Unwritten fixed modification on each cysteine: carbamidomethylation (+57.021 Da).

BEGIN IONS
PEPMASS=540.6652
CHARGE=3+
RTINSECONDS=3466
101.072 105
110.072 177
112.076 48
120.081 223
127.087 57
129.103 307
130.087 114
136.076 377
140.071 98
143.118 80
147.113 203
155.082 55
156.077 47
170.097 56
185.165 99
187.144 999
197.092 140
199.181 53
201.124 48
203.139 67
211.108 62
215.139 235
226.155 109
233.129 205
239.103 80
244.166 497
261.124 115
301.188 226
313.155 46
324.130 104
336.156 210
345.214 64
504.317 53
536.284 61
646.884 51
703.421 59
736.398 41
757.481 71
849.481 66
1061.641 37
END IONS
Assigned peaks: 147.113 = y1 +K | 244.166 = y2 +P | 345.214 = y3 +T | 757.481 = y7 | 504.317 = y9++ +HL | 646.884 = y12++ +VGE | 703.421 = y13++ +L | 215.139 = b2 +TL | 129.103 = y1-H2O | 130.087 = y1-NH3 | 226.155 = y2-H2O | 187.144 = a2 | 201.124 = int. LS | 324.130 = int. GEH | 110.072 = imm. H
Likeliest peptide: TLLVGEHLSIIVTPK [0.99]
Mods: none
Chemical formula: C75H130N18O21
Share of listed intensity explained: 54%
Cleavages seen: 7 of 14
Species: Equus caballus
Residues the ladder does not order: T1-L2, V4-E6, H7-L8, S9-V12

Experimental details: The biological source of the sample is Equus caballus. Conditions of this sample: material: synovial fluid; extract: ProteoMiner depleted. Digestion protease: trypsin. Instrument for these spectra: Q Exactive.